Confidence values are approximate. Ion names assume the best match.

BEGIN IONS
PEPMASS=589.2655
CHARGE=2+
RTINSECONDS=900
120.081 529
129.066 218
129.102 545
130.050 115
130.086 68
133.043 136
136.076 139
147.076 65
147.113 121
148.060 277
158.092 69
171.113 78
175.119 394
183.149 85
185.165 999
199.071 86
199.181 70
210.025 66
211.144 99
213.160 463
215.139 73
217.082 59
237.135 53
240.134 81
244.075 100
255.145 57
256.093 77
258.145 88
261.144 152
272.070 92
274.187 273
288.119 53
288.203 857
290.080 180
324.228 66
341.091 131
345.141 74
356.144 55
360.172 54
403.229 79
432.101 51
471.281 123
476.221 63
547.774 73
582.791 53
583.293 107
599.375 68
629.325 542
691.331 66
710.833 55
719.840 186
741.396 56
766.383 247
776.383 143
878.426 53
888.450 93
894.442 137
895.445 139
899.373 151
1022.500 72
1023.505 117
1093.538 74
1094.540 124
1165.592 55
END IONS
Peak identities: y1+ 148.060 | y2+ 261.144 | y4+ 471.281 | y5+ 599.375 | y7+ 888.450 | b2+ 290.080 | y1-H2O+ 130.050 | b2-H2O+ 272.070 | b3-H2O+ 432.101 | b7-H2O+ 899.373 | imm C(cam) 133.043
Putative peptide: EC[+57.0215]C[+57.0215]EKPLLE
Probability: 85%
Mods: carbamidomethylation on C2 and carbamidomethylation on C3
Mass error: +0.8 ppm
Share of listed intensity explained: 14%
Protein: Albumin (ALB, P02768)
Position in protein: 301-309
Species: Homo sapiens
Measured neutral mass: 1176.516 Da
Termini: one end was not made by the enzyme

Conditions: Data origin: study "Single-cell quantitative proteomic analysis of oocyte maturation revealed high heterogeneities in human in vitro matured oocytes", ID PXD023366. Sample from Homo sapiens. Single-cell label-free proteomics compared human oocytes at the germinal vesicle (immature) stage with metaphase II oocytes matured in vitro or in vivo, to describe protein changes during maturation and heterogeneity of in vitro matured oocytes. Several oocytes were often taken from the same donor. Sample details: material: oocyte (single cell); time: metaphase II; treatment: in vivo maturation. Digestion protease: trypsin. MS instrument: Q Exactive HF | fragmentation: HCD.